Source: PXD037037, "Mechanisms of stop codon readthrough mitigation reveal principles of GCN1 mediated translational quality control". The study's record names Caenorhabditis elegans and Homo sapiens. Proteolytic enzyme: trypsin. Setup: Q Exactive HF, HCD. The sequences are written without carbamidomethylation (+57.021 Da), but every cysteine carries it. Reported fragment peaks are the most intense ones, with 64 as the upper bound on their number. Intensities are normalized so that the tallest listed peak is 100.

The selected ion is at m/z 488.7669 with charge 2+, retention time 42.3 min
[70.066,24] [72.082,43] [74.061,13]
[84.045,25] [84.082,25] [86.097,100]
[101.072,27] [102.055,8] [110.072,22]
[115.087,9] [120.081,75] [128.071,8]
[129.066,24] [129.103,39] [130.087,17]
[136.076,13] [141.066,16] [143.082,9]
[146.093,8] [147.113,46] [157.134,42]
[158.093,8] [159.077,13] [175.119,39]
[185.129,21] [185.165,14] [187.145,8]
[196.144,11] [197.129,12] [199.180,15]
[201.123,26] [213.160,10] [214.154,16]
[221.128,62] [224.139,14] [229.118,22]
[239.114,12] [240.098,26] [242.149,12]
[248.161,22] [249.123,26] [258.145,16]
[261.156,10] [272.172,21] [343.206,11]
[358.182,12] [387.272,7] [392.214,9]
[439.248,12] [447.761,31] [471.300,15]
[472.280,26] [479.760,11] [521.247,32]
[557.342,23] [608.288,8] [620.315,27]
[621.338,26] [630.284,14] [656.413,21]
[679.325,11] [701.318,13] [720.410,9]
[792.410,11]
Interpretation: QQVSM(+15.99)LVR, 0.98
Chemical formula: C40H73N13O13S; Calculated mass: 975.5172 Da; Precursor mass error: +2.1 ppm; Intensity explained: 28%; Backbone bonds with an ion: 4 of 7; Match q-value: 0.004; Source protein: Mitochondrial prohibitin complex protein 2 (phb-2, P50093); Residues the ladder does not order: S4-M5, L6-V7
Assigned peaks: imm V = 72.082, imm Q-NH3 = 84.045, imm L/I = 86.097, a1 = 101.072, y1-NH3 = 158.093, y1 = 175.119, b2-H2O = 239.114, b2-NH3 = 240.098, y3 = 387.272, p-H2O^2 = 479.760, y5-CH4SO = 557.342, y5 = 621.338, y6-CH4SO = 656.413, y6 = 720.410